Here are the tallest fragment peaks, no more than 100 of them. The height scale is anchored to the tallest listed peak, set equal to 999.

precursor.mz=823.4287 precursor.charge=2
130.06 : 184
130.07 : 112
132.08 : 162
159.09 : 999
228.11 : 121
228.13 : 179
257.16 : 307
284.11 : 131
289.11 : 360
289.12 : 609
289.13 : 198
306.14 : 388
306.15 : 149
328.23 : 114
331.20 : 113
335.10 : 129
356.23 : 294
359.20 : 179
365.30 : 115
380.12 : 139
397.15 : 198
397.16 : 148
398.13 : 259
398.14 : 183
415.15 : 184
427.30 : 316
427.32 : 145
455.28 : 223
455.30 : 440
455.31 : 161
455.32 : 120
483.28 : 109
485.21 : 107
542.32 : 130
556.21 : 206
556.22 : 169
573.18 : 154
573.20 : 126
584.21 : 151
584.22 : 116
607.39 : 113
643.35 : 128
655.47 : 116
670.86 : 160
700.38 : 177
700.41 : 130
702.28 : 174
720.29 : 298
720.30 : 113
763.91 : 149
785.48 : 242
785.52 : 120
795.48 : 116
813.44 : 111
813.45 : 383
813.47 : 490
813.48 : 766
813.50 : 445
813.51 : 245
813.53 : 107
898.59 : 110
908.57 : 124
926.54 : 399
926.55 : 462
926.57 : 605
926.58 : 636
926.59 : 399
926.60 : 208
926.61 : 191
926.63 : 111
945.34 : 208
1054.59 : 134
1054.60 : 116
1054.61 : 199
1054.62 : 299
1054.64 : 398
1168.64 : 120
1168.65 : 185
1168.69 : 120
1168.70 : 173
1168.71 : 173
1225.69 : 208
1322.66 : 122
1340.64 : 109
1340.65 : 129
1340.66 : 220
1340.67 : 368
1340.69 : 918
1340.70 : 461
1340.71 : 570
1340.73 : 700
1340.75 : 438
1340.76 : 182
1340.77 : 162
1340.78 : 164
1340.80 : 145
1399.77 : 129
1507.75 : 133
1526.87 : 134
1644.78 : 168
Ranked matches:
* KAGVVSTGLIQNGDWT (prob. 0.99)
Monoisotopic mass: 1644.8471 Da
Matched intensity: 30%
Backbone bonds with an ion: 11 of 15
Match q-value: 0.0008
Stretches of unproven order: K1-G3, T7-L9
Peak identities: 159.09: imm W, 228.13: AGV internal, 257.16: b3, 306.14: y2, 356.23: b4, 427.30: a5, 455.28: b10-NH3++, 455.30: b5, 542.32: b6, 670.86: b14++, 702.28: y6-H2O, 720.29: y6, 763.91: b15++, 785.48: a9, 795.48: b9-H2O, 813.48: b9, 908.57: b10-H2O, 926.57: b10, 1054.62: b11, 1168.65: b12, 1225.69: b13, 1340.71: b14

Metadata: The origin of the sample is Homo sapiens. Which protease was used? None; the peptides were measured undigested. MS/MS acquired on TripleTOF 5600.